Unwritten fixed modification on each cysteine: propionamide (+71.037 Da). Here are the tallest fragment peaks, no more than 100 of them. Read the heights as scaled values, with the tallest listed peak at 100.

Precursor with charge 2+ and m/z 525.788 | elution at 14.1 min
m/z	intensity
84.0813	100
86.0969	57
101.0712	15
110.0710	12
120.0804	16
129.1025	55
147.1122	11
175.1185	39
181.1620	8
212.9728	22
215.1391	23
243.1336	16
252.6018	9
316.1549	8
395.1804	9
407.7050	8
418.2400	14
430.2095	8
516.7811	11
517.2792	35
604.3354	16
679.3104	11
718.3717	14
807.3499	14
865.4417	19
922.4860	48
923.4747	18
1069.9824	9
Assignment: KGFNSVATAR, high, 99%
Modifications: none
Formula: C45H75N15O14
Theoretical neutral mass: 1049.5618 Da
Intensity explained: 51%
Bond coverage: 6 of 9
Protein's organism: Bos taurus
Peaks accounted for: 84.0813 imm. K-NH3 | 120.0804 imm. F | 175.1185 y1 | 418.2400 y4 | 430.2095 b4-NH3 | 516.7811 parent-H2O(2+) | 517.2792 parent-NH3(2+) | 604.3354 y6 | 718.3717 y7 | 865.4417 y8 | 922.4860 y9

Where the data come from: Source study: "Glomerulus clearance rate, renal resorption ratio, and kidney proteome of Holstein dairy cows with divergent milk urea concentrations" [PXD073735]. The sample analysed here came from Bos taurus. The sample: strain: German Holstein; material: kidney cortex and medulla; medium: total mixed ration, 15% crude protein. Protein digestion was performed with trypsin. The peptides were measured on Q Exactive HF.